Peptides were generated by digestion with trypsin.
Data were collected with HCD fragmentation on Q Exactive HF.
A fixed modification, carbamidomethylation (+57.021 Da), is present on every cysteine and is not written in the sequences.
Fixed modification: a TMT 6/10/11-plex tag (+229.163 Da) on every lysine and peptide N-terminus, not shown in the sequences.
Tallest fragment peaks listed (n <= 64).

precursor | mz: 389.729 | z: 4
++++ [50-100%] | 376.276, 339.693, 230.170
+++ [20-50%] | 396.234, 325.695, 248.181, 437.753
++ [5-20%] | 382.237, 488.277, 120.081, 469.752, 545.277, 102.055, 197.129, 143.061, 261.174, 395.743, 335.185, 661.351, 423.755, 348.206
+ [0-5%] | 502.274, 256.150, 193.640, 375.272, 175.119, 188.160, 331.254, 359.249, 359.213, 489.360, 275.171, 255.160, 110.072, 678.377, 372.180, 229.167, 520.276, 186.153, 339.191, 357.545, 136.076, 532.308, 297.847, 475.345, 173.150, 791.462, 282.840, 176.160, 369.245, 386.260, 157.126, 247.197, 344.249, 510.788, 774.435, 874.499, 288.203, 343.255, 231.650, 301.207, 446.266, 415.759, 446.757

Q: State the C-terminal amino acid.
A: K = lysine.

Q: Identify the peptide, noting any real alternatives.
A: RYEIM(ox)EIK
Posterior probability: 0.99

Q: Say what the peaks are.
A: 102.055 = imm(E), 136.076 = imm(Y), 193.640 = b1^2, 230.170 = whole tag, 275.171 = b2^2, 339.693 = b3^2, 359.249 = y1-17, 376.276 = y1, 396.234 = b4^2, 469.752 = b5^2, 489.360 = y2, 532.308 = b2-17, 661.351 = b3-17, 678.377 = b3, 774.435 = b4-17, 791.462 = b4, 874.499 = b5-64

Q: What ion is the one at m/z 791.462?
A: The peak at m/z 791.462 is assigned to b4, which represents the first 4 residues (RYEI), charge 1+.

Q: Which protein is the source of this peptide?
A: Light harvesting protein (Lhcf30_1, R1BVJ8), residues 60 to 67; it is shared, with other genes numbering 5.